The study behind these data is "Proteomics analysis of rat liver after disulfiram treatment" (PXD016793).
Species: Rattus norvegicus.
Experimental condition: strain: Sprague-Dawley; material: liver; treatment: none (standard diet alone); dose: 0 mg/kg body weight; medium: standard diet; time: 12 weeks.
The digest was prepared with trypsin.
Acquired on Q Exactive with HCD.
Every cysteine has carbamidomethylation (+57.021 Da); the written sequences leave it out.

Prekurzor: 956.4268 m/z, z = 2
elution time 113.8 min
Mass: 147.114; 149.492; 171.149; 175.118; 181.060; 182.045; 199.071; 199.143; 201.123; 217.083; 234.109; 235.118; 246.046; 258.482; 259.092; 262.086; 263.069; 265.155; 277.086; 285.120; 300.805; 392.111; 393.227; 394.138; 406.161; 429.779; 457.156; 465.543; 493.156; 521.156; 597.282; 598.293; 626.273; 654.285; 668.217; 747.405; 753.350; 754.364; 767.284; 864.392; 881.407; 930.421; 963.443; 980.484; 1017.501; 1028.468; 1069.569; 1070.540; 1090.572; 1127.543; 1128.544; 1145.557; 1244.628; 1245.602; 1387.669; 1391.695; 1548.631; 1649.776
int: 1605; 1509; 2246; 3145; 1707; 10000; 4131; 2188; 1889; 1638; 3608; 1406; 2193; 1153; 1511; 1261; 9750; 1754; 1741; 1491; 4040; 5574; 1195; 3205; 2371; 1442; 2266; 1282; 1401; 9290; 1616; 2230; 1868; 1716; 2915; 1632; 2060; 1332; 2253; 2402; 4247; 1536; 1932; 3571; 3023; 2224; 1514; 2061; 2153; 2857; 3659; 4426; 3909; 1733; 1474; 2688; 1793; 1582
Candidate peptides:
1. DM[+15.9949]EEFVQSSGEHGVVVF (99%)
Modified residues: oxidation on M2; Molecular formula: C83H122N20O30S; Monoisotopic mass: 1910.8356 Da; Error: +1.8 ppm; Share of listed intensity explained: 43%; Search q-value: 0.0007; Termini: one end was not made by the enzyme; Order not shown by the fragments: D1-M2, S8-V14, V16-F17
Annotation: 199.071: b2-CH4SO | 263.069: b2 | 265.155: y2 | 392.111: b3 | 393.227: HGVV internal | 406.161: EEF internal | 457.156: b4-CH4SO | 493.156: a4 | 521.156: b4 | 668.217: b5 | 767.284: b6 | 1017.501: y10 | 1127.543: y11-H2O | 1128.544: y11-NH3 | 1145.557: y11 | 1244.628: y12 | 1391.695: y13 | 1548.631: b14 | 1649.776: y15